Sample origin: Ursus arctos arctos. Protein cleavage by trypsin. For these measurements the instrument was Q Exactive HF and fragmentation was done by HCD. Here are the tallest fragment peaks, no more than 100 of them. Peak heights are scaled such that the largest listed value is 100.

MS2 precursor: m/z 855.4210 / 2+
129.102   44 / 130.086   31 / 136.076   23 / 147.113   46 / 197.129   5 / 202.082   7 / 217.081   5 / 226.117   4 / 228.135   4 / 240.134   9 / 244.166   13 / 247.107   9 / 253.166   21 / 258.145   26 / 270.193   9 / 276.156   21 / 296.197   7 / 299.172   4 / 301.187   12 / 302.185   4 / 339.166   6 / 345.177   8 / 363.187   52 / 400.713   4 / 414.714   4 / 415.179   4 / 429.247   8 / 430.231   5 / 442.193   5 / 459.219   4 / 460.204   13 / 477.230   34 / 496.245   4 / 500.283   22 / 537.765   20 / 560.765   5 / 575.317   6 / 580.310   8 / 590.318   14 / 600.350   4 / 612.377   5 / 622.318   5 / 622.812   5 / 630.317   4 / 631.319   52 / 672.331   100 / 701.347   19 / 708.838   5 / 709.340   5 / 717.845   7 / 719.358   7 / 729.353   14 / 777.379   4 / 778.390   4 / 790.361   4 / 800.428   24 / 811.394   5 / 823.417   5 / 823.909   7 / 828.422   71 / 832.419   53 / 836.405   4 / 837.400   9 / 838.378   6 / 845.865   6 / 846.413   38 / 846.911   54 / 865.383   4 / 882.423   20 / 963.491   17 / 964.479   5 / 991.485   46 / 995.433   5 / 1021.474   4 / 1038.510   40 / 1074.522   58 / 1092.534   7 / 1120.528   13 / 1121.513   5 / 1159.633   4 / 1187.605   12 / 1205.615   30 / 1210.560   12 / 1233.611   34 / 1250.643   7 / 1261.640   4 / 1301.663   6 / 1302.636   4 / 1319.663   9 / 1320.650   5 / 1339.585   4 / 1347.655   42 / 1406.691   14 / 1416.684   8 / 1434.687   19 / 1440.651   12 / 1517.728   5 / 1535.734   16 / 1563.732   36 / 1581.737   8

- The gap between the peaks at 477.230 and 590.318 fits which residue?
  The two peaks differ by 113.088; this matches leucine or isoleucine (L/I), residue mass 113.084.

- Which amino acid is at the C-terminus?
  K (lysine).

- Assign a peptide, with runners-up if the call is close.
  LRTEGDGVYT(fo)LNSEK (90%)

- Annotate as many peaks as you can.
  - y1-H2O, 129.10
- y1-NH3, 130.09
- imm(Y), 136.08
- y1, 147.11
- internal-NS, 202.08
- internal-SE, 217.08
- internal-LN, 228.14
- b2-NH3, 253.17
- y2-H2O, 258.15
- b2, 270.19
- y2, 276.16
- y3-H2O, 345.18
- y3, 363.19
- b8++, 414.71
- y4-H2O, 459.22
- y4-NH3, 460.20
- y4, 477.23
- b9++, 496.25
- b4, 500.28
- b10++, 560.77
- y5, 590.32
- b6, 672.33
- y6-H2O, 701.35
- b13-H2O++, 708.84
- b13-NH3++, 709.34
- b13++, 717.85
- y6, 719.36
- b7, 729.35
- y14-NH3++, 790.36
- a8, 800.43
- b8-NH3, 811.39
- b8, 828.42
- precursor-H2O++, 846.41
- precursor-NH3++, 846.91
- y7, 882.42
- a9, 963.49
- b9, 991.49
- y9, 1038.51
- a10, 1092.53
- b10, 1120.53
- a11, 1205.62
- y11, 1210.56
- b11, 1233.61
- a12, 1319.66
- b12, 1347.66
- a13, 1406.69
- b13-H2O, 1416.68
- b13, 1434.69
- y13, 1440.65
- a14, 1535.73
- b14, 1563.73

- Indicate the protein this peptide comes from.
  Haptoglobin (A0A452S2W8, Ursus americanus), residues 57 to 71 (other genes whose proteins hold it: 1).

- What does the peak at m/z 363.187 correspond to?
  m/z 363.187 is due to y3, that is, the last 3 residues (SEK), charge 1+.

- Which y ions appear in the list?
  y1, y2, y3, y4, y5, y6, y7, y9, y11 and y13.

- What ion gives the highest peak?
  Assignment for m/z 672.331: b6, i.e. the first 6 residues (LRTEGD), charge 1+.